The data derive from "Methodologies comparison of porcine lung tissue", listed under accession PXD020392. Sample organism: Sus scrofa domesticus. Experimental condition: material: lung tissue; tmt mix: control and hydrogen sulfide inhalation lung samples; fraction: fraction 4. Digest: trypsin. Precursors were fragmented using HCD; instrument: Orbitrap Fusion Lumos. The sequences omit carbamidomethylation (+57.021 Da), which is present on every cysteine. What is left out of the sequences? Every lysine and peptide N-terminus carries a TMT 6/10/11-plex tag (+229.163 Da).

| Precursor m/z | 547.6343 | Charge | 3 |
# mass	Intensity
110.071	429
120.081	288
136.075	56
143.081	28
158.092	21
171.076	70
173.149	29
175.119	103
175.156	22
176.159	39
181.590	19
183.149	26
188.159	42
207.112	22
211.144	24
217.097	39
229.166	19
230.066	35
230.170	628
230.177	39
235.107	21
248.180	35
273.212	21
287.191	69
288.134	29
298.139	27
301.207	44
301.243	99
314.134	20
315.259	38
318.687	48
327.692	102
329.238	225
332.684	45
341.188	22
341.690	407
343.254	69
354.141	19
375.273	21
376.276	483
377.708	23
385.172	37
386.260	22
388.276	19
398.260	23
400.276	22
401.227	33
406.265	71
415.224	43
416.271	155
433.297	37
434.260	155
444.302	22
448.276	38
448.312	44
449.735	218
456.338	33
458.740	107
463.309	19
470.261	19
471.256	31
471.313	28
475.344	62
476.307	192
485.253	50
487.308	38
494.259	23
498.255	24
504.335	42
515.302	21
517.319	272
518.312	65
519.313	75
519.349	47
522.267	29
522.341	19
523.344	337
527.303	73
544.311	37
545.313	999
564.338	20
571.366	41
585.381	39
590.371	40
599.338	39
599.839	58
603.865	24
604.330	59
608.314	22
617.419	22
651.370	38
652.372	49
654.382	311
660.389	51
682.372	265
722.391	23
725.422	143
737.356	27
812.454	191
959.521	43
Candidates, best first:
* VSEHFSAMFK - near certain
Mods: only the fixed ones
Share of listed intensity explained: 68%
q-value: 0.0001
Source protein: Tubulin beta chain (TUBB1, A0A8D0SK42)
Residues: 381-390
Taxon: Sus scrofa
Neutral mass: 1639.881 Da
Stretches of unproven order: none
Fragment assignments: imm. H (110.071); imm. F (120.081); int FS-28 (207.112); int FS-18 (217.097); whole tag (230.170); int FS (235.107); a1 (301.243); y3^2+ (327.692); b1 (329.238); b4-18^2+ (332.684); b4^2+ (341.690); int SEH (354.141); y1 (376.276); a2 (388.276); b2-18 (398.260); b5^2+ (415.224); b2 (416.271); b6-18^2+ (449.735); b6^2+ (458.740); y6-18^2+ (471.256); b7-18^2+ (485.253); b7^2+ (494.259); a3 (517.319); y2 (523.344); b3-18 (527.303); b3 (545.313); y3 (654.382); b4 (682.372); y4 (725.422); y5 (812.454); y6 (959.521)